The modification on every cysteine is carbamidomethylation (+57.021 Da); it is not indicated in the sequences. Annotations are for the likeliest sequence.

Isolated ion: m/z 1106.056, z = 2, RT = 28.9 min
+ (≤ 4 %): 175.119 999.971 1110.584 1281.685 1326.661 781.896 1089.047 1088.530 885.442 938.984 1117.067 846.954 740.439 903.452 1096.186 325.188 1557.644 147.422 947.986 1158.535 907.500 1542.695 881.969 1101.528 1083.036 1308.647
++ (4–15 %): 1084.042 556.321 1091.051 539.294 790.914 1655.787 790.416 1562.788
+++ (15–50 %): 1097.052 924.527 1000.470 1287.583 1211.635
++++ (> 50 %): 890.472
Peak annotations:
mz,ion
175.119,y1
556.321,y5
740.439,y7
924.527,y9
1110.584,y11
1211.635,y12
1326.661,y13
790.416,y15 2+
846.954,y16 2+
890.472,y17 2+
947.986,y18 2+
885.442,b8
1000.470,b9
1101.528,b10
1158.535,b11
1287.583,b12
1542.695,b15
1655.787,b16
539.294,y5-NH3
907.500,y9-NH3
1308.647,y13-H2O
1562.788,y15-NH3
781.896,y15-NH3 2+
938.984,y18-H2O 2+
1097.052,prec-H2O 2+
325.188,internal PVQ
790.914,y15 2+ iso1
Possible sequences: {"STQDSLPRDTGEPSALPVQGR": "99%"}
Mods: none
Elemental formula: C91H151N29O35
Calculated mass: 2210.0927 Da
Explained intensity: 87%
Backbone bonds with an ion: 13 of 20
Observed mass: 2210.097 Da
Order not shown by the fragments: S1-Q3, P7-R8, P13-S14, P17-G20

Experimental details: Conditions of this sample: run type: standard. The experiment used HCD for fragmentation. These are synthetic peptides, not a digest.